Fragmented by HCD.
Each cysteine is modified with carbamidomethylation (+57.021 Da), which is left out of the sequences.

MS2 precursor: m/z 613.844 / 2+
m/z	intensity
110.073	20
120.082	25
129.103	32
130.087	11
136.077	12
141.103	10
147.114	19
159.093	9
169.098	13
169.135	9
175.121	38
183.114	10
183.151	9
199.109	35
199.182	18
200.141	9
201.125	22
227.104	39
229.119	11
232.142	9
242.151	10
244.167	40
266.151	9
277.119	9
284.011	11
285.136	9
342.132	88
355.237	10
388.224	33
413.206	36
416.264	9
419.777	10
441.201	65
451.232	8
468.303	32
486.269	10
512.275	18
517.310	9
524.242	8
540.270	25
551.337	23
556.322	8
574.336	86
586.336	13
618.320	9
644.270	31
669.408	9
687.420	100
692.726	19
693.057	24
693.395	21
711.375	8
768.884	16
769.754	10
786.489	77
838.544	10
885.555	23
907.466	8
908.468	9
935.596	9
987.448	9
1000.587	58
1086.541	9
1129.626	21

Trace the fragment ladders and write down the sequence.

Taking the precursor at m/z 613.844 with its charge of 2+, we get a neutral mass of 1225.673 Da.

Start at 19.018 (water plus a proton) and follow the y series from the C-terminus:
y1 175.121: +156.103 = R
y2 232.142: +57.021 = G
y4 416.264: +184.122 = possibly A + L/I
y5 517.310: +101.046 = T
y6 574.336: +57.026 = G
y7 687.420: +113.084 = L/I
y8 786.489: +99.069 = V
y9 885.555: +99.066 = V
y10 1000.587: +115.032 = D
y11 1129.626: +129.039 = E
End of the y ladder to MH+: 97.05 = P

Starting from a proton (1.007), the b series reads from the N-terminus:
b2 227.104: +226.097 = possibly E + P
b3 342.132: +115.028 = D
b4 441.201: +99.069 = V
b5 540.270: +99.069 = V

Together the steps give PEDVVLGT{184.122}GR, with each open stretch written as its mass. Mass does not tell L from I, so L stands for either.

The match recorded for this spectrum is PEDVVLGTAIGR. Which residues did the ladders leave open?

Gap 184.122 -> AI (184.121)
Its calculated mass is 1225.667 Da, and the precursor gives 1225.673.

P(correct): 0.99
Fragment assignments:
175.121	y1
199.109	a2
227.104	b2
232.142	y2
242.151	internal AIG
342.132	b3
413.206	a4
416.264	y4
441.201	b4
512.275	a5
517.310	y5
540.270	b5
556.322	y6-H2O
574.336	y6
669.408	y7-H2O
687.420	y7
786.489	y8
885.555	y9
1000.587	y10
1129.626	y11